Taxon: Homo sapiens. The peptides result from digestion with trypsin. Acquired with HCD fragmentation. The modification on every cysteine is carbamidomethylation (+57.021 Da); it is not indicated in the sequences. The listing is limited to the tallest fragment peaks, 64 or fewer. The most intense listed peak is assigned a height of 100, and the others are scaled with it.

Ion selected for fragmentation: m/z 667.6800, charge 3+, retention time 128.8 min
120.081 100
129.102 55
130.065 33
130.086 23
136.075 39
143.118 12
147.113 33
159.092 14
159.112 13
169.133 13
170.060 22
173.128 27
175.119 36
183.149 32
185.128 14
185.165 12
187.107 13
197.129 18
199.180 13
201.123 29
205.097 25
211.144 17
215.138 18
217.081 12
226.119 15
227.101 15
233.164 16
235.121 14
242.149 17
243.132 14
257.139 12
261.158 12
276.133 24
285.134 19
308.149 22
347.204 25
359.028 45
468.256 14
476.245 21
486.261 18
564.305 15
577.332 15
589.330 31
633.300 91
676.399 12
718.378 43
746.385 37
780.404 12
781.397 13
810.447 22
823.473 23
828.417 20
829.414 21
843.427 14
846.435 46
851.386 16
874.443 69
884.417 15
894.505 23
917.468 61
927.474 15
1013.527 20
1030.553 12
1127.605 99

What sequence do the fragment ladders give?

The precursor at m/z 667.6800, charge 3+, has a neutral mass of 2000.018 Da.

With water plus a proton (19.018) as the starting point, the y ladder from the C-terminus reads:
y1 175.119: +156.101 = R
y3 347.204: +172.085 = a gap (could be A + T, in either order)
y4 476.245: +129.041 = E
y5 589.330: +113.085 = L/I
y6 718.378: +129.048 = E
y7 846.435: +128.057 = Q
y8 917.468: +71.033 = A
y9 1030.553: +113.085 = L/I
y10 1127.605: +97.052 = P
Mass difference, last y ion to MH+: 873.42 = a gap of unknown composition

b ions read from the N-terminal end; the starting point is a proton (1.007):
b? 486.261: +485.254 = a gap of unknown composition
b? 633.300: +147.039 = M(+15.99)
b? 746.385: +113.085 = L/I
b? 874.443: +128.058 = Q

Putting the steps together: <485.254>M(+15.99)LQPLAQELE<172.085>R. This is not a full sequence. L = Leu or Ile.

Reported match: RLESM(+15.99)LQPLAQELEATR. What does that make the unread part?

Gap 485.254 -> RLES (485.260)
Gap 172.085 -> AT (172.085)
Whole peptide: calculated 2000.036 Da, measured 2000.018.

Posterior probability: 99%
Assigned peaks: 175.119 y1 +R | 347.204 y3 +AT | 476.245 y4 +E | 589.330 y5 +L | 718.378 y6 +E | 846.435 y7 +Q | 917.468 y8 +A | 1030.553 y9 +L | 1127.605 y10 +P | 564.305 y10 2+ | 486.261 b4 | 633.300 b5 +M(+15.99) | 746.385 b6 +L | 874.443 b7 +Q | 828.417 y7-H2O | 1013.527 y9-NH3 | 468.256 b4-H2O | 235.121 b4-NH3 2+ | 308.149 b5-H2O 2+ | 810.447 b7-CH4SO | 183.149 internal PL-CO | 185.128 internal LA | 211.144 internal PL | 215.138 internal LE-CO | 217.081 internal ES | 226.119 internal QP | 242.149 internal LQ | 243.132 internal LE